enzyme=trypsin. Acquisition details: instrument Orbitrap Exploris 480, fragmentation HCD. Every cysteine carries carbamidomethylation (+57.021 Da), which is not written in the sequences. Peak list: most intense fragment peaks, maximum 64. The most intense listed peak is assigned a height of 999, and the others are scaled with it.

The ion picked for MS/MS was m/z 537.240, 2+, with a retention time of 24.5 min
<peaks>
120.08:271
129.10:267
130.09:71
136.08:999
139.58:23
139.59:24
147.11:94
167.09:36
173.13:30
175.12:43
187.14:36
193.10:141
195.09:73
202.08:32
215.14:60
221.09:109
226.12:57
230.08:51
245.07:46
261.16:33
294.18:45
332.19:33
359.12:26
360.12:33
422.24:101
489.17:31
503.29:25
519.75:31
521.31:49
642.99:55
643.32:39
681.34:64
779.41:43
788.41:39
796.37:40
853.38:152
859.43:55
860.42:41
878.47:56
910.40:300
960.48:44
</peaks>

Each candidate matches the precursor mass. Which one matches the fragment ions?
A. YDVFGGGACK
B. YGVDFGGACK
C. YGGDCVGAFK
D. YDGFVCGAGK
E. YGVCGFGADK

Candidate C.

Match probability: 99%
Ion assignments: {"y1 +K": 147.11, "y2 +F": 294.18, "y4 +GA": 422.24, "y5 +V": 521.31, "y5^2": 261.16, "y6 +C": 681.34, "y7 +D": 796.37, "y8 +G": 853.38, "y9 +G": 910.40, "b2 +YG": 221.09, "y1-H2O": 129.10, "y1-NH3": 130.09, "a2": 193.10, "internal GGD": 230.08, "imm F": 120.08, "imm Y": 136.08}